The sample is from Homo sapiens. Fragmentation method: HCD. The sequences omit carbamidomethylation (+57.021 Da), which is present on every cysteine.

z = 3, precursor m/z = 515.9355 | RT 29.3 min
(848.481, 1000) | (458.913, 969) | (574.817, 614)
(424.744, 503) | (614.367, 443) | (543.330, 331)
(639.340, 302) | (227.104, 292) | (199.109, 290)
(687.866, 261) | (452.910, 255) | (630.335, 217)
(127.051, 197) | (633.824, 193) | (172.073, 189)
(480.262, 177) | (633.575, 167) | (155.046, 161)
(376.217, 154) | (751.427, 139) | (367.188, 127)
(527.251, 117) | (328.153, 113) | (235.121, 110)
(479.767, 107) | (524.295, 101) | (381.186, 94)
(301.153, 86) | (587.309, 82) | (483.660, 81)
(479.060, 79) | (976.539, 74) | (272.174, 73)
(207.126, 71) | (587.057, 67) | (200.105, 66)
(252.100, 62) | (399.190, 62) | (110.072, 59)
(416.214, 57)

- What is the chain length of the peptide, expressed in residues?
  Number of residues: 15.

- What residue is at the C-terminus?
  Arginine, i.e. R.

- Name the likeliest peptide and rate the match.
  GNPETAQPHAGTLPR
How sure: near certain

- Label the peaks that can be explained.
  110.072 → immonium H
155.046 → b2-17
172.073 → b2
199.109 → int PE-28
200.105 → int AQ
207.126 → int PH-28
227.104 → int PE
235.121 → int PH
252.100 → b3-17
272.174 → y2
301.153 → int TAQ
328.153 → int PET
376.217 → y7^2
399.190 → int PETA
424.744 → y8^2
458.913 → y13^3
479.767 → y9-18^2
480.262 → y9-17^2
524.295 → y10^2
527.251 → int PETAQ
543.330 → y5
574.817 → y11^2
614.367 → y6
630.335 → y12-18^2
639.340 → y12^2
687.866 → y13^2
751.427 → y7
848.481 → y8
976.539 → y9